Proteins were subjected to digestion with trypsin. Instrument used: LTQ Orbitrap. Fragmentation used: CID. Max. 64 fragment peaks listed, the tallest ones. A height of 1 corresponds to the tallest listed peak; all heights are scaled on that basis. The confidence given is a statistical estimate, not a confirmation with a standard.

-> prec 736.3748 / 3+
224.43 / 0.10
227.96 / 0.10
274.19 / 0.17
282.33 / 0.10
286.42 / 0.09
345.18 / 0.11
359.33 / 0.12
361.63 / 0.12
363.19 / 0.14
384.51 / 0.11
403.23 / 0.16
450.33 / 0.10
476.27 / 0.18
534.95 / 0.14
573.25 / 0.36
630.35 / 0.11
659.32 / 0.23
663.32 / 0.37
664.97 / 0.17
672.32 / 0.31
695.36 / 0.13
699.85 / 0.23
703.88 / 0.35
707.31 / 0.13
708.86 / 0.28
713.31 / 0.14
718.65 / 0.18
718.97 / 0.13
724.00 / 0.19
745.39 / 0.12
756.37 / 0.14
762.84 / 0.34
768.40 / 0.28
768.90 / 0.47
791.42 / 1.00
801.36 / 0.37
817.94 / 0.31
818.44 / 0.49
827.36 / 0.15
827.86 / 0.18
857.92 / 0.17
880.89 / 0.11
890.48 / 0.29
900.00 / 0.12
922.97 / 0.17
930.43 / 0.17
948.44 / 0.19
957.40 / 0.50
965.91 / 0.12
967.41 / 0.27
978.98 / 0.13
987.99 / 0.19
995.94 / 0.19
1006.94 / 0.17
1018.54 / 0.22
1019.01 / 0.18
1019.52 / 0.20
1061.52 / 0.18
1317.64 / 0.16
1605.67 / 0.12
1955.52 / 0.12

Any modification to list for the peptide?
No.

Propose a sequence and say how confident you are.
GLTDGEVEFLQQVDSLLESK (confidence 99%)

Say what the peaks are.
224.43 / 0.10 n/a
227.96 / 0.10 n/a
274.19 / 0.17 n/a
282.33 / 0.10 n/a
286.42 / 0.09 n/a
345.18 / 0.11 y3-H2O
359.33 / 0.12 n/a
361.63 / 0.12 n/a
363.19 / 0.14 y3
384.51 / 0.11 n/a
403.23 / 0.16 n/a
450.33 / 0.10 n/a
476.27 / 0.18 y4
534.95 / 0.14 n/a
573.25 / 0.36 b6
630.35 / 0.11 y11++
659.32 / 0.23 n/a
663.32 / 0.37 n/a
664.97 / 0.17 n/a
672.32 / 0.31 b7
695.36 / 0.13 y12-NH3++
699.85 / 0.23 n/a
703.88 / 0.35 y12++
707.31 / 0.13 n/a
708.86 / 0.28 n/a
713.31 / 0.14 n/a
718.65 / 0.18 n/a
718.97 / 0.13 n/a
724.00 / 0.19 n/a
745.39 / 0.12 n/a
756.37 / 0.14 n/a
762.84 / 0.34 n/a
768.40 / 0.28 y13++
768.90 / 0.47 y13++ 13C
791.42 / 1.00 y7
801.36 / 0.37 b8
817.94 / 0.31 y14++
818.44 / 0.49 y14++ 13C
827.36 / 0.15 n/a
827.86 / 0.18 n/a
857.92 / 0.17 n/a
880.89 / 0.11 n/a
890.48 / 0.29 y8
900.00 / 0.12 n/a
922.97 / 0.17 n/a
930.43 / 0.17 b9-H2O
948.44 / 0.19 b9
957.40 / 0.50 n/a
965.91 / 0.12 n/a
967.41 / 0.27 n/a
978.98 / 0.13 n/a
987.99 / 0.19 n/a
995.94 / 0.19 n/a
1006.94 / 0.17 n/a
1018.54 / 0.22 y9
1019.01 / 0.18 y18++
1019.52 / 0.20 n/a
1061.52 / 0.18 b10
1317.64 / 0.16 b12
1605.67 / 0.12 n/a
1955.52 / 0.12 n/a

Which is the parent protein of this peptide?
Glutaryl-CoA dehydrogenase (EIH03_05725, A0AB37XU80), residues 23 to 42 (shared; other genes: 12).

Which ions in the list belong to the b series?
b6, b7, b8, b9, b10 and b12.